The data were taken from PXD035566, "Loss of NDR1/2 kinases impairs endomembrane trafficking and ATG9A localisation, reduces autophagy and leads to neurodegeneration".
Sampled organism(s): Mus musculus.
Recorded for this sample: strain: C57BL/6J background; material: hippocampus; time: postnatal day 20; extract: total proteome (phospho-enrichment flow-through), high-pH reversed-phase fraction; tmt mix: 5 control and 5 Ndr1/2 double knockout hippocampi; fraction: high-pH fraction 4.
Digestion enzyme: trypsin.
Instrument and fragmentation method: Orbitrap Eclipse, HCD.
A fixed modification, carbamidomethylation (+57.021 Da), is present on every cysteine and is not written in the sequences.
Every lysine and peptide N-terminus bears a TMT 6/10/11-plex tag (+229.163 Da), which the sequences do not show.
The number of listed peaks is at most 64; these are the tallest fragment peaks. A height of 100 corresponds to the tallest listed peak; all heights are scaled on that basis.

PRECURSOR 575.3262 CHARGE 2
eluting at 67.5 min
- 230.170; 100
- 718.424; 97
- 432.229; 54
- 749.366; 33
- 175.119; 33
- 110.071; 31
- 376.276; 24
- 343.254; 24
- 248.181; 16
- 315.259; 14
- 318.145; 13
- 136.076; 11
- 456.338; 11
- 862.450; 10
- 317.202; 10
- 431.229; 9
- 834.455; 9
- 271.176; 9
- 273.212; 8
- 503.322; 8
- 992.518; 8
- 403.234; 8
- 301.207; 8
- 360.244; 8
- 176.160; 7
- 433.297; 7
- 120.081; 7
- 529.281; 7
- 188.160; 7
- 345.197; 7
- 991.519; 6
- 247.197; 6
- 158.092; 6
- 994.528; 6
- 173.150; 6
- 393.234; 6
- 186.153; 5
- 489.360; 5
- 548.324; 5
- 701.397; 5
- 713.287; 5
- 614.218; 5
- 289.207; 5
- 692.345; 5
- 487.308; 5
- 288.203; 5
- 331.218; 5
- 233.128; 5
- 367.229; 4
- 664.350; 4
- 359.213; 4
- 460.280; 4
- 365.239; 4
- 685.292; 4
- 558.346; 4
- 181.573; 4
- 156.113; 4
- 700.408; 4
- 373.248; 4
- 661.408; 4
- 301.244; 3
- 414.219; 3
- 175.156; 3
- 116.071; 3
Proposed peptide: SDPYGIIR
Assignment confidence: 99%
Modifications: only the fixed ones
Chemical formula: C49[13C]4H85N12[15N]O15
Calculated mass: 1148.6393 Da
Precursor mass error: -1.2 ppm
Share of listed intensity explained: 57%
From protein: Extended synaptotagmin-2 (Esyt2, Q3TZZ7)
Residues: 336-343
Taxon: Mus musculus
Observed mass: 1148.638 Da
Matched peaks: tag ion (230.17); y6 (718.42); b2 (432.23); b5 (749.37); y1 (175.12); internal-PYG (318.15); imm Y (136.08); b6 (862.45); b1 (317.20); internal-PYGI (431.23); a6 (834.46); y2-NH3 (271.18); b3 (529.28); y1-NH3 (158.09); y6-NH3 (701.40); a1 (289.21); b4 (692.35); y2 (288.20); a4 (664.35); b2-H2O (414.22)